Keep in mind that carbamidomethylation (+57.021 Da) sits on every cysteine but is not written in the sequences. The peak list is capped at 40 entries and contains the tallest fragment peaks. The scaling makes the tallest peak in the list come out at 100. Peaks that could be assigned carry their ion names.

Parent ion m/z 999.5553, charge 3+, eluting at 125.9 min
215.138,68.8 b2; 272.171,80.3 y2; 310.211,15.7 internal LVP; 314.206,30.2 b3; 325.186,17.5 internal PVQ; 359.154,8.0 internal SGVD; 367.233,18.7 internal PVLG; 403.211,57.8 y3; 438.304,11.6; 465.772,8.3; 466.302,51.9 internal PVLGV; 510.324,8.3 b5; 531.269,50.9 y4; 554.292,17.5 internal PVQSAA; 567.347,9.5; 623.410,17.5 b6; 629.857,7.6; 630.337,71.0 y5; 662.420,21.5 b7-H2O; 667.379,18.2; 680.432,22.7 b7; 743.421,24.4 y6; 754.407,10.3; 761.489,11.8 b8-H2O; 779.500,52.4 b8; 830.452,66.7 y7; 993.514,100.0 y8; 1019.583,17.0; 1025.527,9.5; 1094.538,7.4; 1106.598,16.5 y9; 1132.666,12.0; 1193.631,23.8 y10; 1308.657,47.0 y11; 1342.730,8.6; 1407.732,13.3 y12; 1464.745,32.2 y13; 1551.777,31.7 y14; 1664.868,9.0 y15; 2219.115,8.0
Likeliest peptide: TLVPVLGVPVQSAALSGVDSLYSIVQMPR, 99%
Mods: none | Formula: C135H226N34O40S | Theoretical neutral mass: 2995.6416 Da | Cleavages seen: 20 of 28 | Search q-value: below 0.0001 | Protein: N5-carboxyaminoimidazole ribonucleotide mutase (purE, P0AG19) | Protein positions: 84-112 | Organism: Escherichia coli

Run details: Organisms in this study: Escherichia coli and Bacillus subtilis subsp. subtilis 6051-HGW. The sample: strain: K12; material: cells; medium: M9 minimal medium with glucose; treatment: glucose-2-13C labeling; dose: 0% 13C2 glucose (natural abundance). Cleavage enzyme: trypsin. Instrument: Q Exactive Plus; fragmentation: HCD.